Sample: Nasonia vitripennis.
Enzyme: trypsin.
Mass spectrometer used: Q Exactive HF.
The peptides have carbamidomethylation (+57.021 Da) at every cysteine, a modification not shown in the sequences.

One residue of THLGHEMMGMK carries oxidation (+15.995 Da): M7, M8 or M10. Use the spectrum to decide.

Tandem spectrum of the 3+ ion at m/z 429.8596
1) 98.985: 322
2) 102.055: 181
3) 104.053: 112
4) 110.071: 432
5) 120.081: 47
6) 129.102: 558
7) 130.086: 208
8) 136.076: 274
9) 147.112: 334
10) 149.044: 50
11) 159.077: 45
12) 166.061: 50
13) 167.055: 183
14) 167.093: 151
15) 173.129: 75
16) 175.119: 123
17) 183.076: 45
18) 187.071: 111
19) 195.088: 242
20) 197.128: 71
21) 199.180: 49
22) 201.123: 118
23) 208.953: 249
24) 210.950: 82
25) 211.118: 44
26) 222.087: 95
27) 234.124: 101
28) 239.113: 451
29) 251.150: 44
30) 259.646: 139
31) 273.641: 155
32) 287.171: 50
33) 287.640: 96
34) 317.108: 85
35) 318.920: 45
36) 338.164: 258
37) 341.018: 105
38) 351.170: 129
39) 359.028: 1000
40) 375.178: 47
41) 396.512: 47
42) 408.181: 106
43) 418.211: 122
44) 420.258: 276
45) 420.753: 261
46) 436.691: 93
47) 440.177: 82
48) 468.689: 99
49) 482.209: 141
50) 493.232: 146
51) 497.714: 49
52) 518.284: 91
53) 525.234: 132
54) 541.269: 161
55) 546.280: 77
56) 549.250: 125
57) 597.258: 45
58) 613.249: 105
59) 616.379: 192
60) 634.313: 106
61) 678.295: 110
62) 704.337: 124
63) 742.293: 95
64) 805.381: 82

The modification sits at M10, so the peptide is THLGHEMMGM(ox)K. Modification at M10 explains y3 at 351.170 and b9++ at 497.714; modification at M8 does not. There is a fit between y3 at 351.170, y4 at 482.209 and b9++ at 497.714 and M10, and none between y3 at 351.170, y4 at 482.209 and b9++ at 497.714 and M7.

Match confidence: confident
Peak assignments: 129.10: y1-H2O, 239.11: b2, 110.07: immonium H, 147.11: y1, 338.16: b6++, 130.09: y1-NH3, 102.06: immonium E, 273.64: b5++, 493.23: y9-CH4SO++, 482.21: y4, 525.23: y9++, 351.17: y3, 549.25: y5-CH4SO, 418.21: y4-CH4SO, 104.05: immonium M, 678.30: y6-CH4SO, 408.18: y7-CH4SO++, 613.25: y5, 468.69: y8++, 742.29: y6, 436.69: y8-CH4SO++, 518.28: a5, 440.18: y7++, 546.28: b5, 287.17: y3-CH4SO, 497.71: b9++, 211.12: a2